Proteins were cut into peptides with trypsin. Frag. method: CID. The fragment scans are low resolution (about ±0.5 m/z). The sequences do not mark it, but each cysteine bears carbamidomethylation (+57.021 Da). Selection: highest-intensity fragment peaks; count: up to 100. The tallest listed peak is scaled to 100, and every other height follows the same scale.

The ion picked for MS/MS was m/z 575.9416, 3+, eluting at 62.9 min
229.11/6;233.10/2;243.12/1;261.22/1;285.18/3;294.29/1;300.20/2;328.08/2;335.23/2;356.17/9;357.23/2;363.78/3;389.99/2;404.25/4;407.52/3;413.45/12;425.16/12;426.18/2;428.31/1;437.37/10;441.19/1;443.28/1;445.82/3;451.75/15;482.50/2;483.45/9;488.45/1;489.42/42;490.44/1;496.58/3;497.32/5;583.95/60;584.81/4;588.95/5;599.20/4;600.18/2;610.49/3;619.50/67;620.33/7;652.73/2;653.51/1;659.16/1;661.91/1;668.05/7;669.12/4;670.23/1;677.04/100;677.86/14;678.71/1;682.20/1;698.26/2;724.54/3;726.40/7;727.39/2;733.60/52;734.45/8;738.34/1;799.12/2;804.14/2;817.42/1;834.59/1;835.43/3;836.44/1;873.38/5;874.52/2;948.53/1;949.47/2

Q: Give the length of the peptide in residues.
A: 15 residues.

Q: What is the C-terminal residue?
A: Arginine, written R.

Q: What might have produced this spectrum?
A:
- EMLDAGVHFGHQTQR | 99%

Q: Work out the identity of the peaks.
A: 677.04 -> y12++ | 619.50 -> y11++ | 583.95 -> y10++ | 733.60 -> y13++ | 489.42 -> y13+++ or b4 | 451.75 -> y12+++ | 413.45 -> y11+++ | 437.37 -> y7++ | 356.17 -> b3-H2O | 483.45 -> y13-H2O+++ | 726.40 -> y6 | 873.38 -> y7 | 588.95 -> b11-H2O++ | 599.20 -> b6-H2O | 404.25 -> y3 | 724.54 -> y13-H2O++ | 835.43 -> b8-H2O | 285.18 -> y2-H2O | 363.78 -> y6++ | 610.49 -> y11-H2O++ | 233.10 -> a2 | 357.23 -> b3-H2O iso1 | 874.52 -> y7 iso1 | 727.39 -> y6 iso1 | 600.18 -> b6-H2O iso1 | 836.44 -> b8-H2O iso1